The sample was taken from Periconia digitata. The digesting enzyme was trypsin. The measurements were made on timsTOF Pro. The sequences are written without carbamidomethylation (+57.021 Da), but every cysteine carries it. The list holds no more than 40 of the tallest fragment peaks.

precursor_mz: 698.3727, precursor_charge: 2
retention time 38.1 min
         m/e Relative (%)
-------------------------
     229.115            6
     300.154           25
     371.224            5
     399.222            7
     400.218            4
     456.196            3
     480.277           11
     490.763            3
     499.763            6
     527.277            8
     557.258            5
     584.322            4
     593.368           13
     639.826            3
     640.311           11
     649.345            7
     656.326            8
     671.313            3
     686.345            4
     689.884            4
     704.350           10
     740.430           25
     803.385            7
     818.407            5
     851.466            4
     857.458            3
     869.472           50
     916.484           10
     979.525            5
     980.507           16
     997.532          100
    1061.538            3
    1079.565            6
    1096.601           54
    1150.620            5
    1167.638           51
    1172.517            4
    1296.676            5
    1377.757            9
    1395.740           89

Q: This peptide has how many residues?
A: Residues: 12.

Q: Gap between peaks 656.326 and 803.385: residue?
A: The spacing of 147.059 matches phenylalanine (F), whose residue mass is 147.068.

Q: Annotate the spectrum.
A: 480.277 is y4, 593.368 is y5, 740.430 is y6, 869.472 is y7, 997.532 is y8, 1096.601 is y9, 1167.638 is y10, 584.322 is y10(2+), 1296.676 is y11, 229.115 is b2, 300.154 is b3, 399.222 is b4, 527.277 is b5, 656.326 is b6, 803.385 is b7, 916.484 is b8, 851.466 is y7-18, 979.525 is y8-18, 980.507 is y8-17, 490.763 is y8-17(2+), 1079.565 is y9-17, 1150.620 is y10-17, 371.224 is a4, 1395.740 is parent

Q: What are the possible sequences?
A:
#1 VEAVQEFISVFK: confident, 99%

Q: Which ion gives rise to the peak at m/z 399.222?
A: What appears at m/z 399.222 is b4, namely the first 4 residues (VEAV), charge 1+.

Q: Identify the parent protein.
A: Uncharacterized protein (PDIGIT_LOCUS1236, A0A9W4U4I7), residues 12 to 23.